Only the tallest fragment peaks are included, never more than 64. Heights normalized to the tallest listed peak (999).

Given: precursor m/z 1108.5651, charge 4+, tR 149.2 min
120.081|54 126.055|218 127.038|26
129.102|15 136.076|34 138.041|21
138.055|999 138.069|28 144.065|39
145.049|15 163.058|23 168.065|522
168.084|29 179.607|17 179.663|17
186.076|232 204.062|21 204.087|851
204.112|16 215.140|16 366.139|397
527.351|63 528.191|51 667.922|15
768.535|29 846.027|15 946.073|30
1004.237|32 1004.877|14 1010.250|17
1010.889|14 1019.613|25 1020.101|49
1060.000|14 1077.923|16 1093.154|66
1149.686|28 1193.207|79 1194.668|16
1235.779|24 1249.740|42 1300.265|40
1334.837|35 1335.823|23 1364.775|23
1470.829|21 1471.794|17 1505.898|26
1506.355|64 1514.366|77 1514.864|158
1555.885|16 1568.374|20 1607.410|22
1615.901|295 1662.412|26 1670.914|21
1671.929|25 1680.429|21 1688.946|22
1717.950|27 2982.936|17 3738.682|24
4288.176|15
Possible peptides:
- VSN[Glycan:HexNAc3Hex4Fuc1]QTLSLFFTVLQDVPVRDLKPAIVK (0.90)
Error: +1.6 ppm
Matched intensity: 80%
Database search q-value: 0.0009
Fragment ions:
120.081|54[imm. F] 126.055|218[unassigned] 127.038|26[unassigned]
129.102|15[y1-H2O] 136.076|34[unassigned] 138.041|21[unassigned]
138.055|999[HexNAc fragment] 138.069|28[unassigned] 144.065|39[HexNAc fragment]
145.049|15[unassigned] 163.058|23[unassigned] 168.065|522[HexNAc-2H2O]
168.084|29[unassigned] 179.607|17[unassigned] 179.663|17[unassigned]
186.076|232[HexNAc-H2O] 204.062|21[unassigned] 204.087|851[HexNAc]
204.112|16[unassigned] 215.140|16[internal-TL] 366.139|397[HexHexNAc]
527.351|63[y5] 528.191|51[Hex2HexNAc] 667.922|15[y12^2]
768.535|29[y7] 846.027|15[y15^2] 946.073|30[y17^2]
1004.237|32[unassigned] 1004.877|14[unassigned] 1010.250|17[unassigned]
1010.889|14[unassigned] 1019.613|25[y18^2] 1020.101|49[unassigned]
1060.000|14[unassigned] 1077.923|16[unassigned] 1093.154|66[y19^2]
1149.686|28[y20^2] 1193.207|79[y21^2] 1194.668|16[unassigned]
1235.779|24[y11] 1249.740|42[y22^2] 1300.265|40[y23^2]
1334.837|35[y12] 1335.823|23[unassigned] 1364.775|23[unassigned]
1470.829|21[unassigned] 1471.794|17[unassigned] 1505.898|26[unassigned]
1506.355|64[unassigned] 1514.366|77[Y0^2] 1514.864|158[Y0^2+i]
1555.885|16[unassigned] 1568.374|20[unassigned] 1607.410|22[unassigned]
1615.901|295[Y1^2] 1662.412|26[unassigned] 1670.914|21[unassigned]
1671.929|25[unassigned] 1680.429|21[unassigned] 1688.946|22[Y1+Fuc^2]
1717.950|27[unassigned] 2982.936|17[unassigned] 3738.682|24[unassigned]
4288.176|15[unassigned]

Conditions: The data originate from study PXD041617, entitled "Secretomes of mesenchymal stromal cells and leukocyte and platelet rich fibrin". Sample from Homo sapiens. Sample conditions: material: L-PRF conditioned medium; extract: conditioned medium, 3 kDa ultrafiltration. The sample was digested using trypsin. Instrument = LTQ Orbitrap Elite; fragmentation = HCD.